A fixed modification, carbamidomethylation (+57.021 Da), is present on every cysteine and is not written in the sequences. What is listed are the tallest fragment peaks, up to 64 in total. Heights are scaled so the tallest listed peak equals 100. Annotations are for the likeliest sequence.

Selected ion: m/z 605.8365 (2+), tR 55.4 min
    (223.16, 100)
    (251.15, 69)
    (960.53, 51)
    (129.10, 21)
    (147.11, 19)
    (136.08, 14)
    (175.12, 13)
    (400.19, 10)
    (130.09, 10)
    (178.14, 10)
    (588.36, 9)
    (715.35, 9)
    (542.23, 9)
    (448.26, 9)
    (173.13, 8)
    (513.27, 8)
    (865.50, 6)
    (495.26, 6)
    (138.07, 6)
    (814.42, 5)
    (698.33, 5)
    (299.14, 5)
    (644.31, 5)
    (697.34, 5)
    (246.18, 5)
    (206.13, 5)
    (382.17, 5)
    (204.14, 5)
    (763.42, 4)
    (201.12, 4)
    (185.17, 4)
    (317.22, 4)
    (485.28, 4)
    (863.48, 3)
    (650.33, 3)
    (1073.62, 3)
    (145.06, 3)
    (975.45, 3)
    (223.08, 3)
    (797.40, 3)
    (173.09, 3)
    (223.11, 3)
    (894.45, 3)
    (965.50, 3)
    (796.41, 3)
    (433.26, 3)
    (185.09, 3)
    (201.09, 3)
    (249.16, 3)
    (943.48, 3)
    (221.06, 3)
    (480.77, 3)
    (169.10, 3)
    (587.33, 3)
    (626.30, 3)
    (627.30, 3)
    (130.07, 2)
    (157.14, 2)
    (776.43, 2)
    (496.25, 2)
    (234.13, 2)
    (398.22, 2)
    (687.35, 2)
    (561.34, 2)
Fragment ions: 129.10 (y1-H2O), 130.09 (y1-NH3), 147.11 (y1), 185.09 (int(PS)), 223.16 (a2), 246.18 (y2), 251.15 (b2), 299.14 (int(PSN)), 317.22 (y3), 400.19 (int(PSNT)), 448.26 (y4), 480.77 (y9++), 513.27 (int(PSNTI)), 561.34 (y5), 644.31 (int(PSNTIM)), 650.33 (b6), 763.42 (b7), 776.43 (y7), 863.48 (y8), 894.45 (b8), 943.48 (y9-NH3), 960.53 (y9), 965.50 (b9), 1073.62 (y10)
Peptide: HLPSNTIMAVK
P(correct): 0.99
Runners-up: n/a
Intensity explained: 65%; Bond coverage: 9 of 10; Precursor neutral mass: 1209.658 Da

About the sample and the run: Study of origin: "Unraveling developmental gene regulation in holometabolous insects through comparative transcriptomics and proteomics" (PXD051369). organism=Bombyx mori. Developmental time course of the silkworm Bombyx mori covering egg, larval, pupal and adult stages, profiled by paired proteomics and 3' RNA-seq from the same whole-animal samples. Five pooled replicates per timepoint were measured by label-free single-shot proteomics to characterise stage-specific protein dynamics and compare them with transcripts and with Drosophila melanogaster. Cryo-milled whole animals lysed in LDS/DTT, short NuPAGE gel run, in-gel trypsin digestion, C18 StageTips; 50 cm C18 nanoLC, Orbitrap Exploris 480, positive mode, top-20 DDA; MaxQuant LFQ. The sample: material: whole animal; time: egg, freshly laid (white); stage: egg. Proteolytic enzyme: trypsin. Measured on Orbitrap Exploris 480 (HCD).